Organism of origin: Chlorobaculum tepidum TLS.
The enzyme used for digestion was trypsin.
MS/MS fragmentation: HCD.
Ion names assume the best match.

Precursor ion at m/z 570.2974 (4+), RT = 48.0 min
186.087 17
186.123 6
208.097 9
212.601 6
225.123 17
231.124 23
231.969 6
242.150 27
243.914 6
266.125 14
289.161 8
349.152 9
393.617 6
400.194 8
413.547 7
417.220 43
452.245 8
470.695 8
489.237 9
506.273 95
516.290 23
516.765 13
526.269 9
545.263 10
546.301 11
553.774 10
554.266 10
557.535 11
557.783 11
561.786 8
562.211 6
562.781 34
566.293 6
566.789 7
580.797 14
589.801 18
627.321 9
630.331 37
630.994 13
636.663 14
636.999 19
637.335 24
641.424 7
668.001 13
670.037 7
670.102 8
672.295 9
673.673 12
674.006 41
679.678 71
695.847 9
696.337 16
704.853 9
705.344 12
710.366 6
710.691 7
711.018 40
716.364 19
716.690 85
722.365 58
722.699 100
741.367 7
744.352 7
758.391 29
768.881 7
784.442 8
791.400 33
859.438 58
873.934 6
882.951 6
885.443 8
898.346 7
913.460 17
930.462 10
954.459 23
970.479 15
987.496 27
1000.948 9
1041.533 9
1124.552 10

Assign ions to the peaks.
289.161 y2 +NR | 417.220 y3 +Q | 516.290 y4 +V | 630.331 y5 +N | 758.391 y6 +Q | 859.438 y7 +T | 987.496 y8 +Q | 1124.552 y9 +H | 562.781 y9^2 | 636.663 y15^3 | 679.678 y16^3 +E | 722.365 y17^3 +Q | 242.150 b2 +LQ | 710.366 b11^2 | 400.194 y3-NH3 | 741.367 y6-NH3 | 970.479 y8-NH3 | 553.774 y9-H2O^2 | 554.266 y9-NH3^2 | 225.123 b2-NH3 | 636.999 y15^3 isotope | 637.335 y15^3 2nd isotope | 722.699 y17^3 isotope

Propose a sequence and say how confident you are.
LQEQREELKHQTQNVQNR (prob. 99%)

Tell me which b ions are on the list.
b2 and b11.